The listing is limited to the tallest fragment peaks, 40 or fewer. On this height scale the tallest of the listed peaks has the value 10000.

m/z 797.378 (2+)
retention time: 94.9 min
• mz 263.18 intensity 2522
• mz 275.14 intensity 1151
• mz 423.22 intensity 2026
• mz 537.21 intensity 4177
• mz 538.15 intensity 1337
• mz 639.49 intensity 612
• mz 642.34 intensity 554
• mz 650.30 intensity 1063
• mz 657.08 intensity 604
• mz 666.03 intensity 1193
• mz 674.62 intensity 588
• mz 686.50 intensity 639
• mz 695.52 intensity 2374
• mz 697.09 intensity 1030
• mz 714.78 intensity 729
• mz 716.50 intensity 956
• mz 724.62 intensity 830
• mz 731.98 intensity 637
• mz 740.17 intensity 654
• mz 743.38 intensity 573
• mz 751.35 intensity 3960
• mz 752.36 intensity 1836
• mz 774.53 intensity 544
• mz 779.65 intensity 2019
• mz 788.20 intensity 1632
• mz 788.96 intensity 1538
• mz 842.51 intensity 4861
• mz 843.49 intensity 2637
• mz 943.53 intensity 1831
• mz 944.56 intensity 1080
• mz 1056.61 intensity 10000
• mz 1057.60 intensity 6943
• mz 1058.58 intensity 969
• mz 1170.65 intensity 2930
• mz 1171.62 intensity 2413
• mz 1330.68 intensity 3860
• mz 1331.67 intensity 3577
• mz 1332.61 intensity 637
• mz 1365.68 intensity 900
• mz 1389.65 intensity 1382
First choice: ETKNRWKNNC[Carbamidomethyl]PF, moderate, 80%
Annotated peaks: y4 at 537.21; y2 at 263.18; y3 at 423.22; b7 at 943.53; prec-H2O++ at 788.20; y4 iso1 at 538.15; b7 iso1 at 944.56; b11++ at 714.78

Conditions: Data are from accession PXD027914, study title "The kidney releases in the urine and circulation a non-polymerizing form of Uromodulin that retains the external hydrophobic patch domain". Taxon: Homo sapiens. Conditions of this sample: method: Orbitrap Fusion Lumos, chymotrypsin digest, CID. Proteins were cut into peptides with chymotrypsin. Ions fragmented via CID. MS2 resolution: low (0.5 m/z tolerance).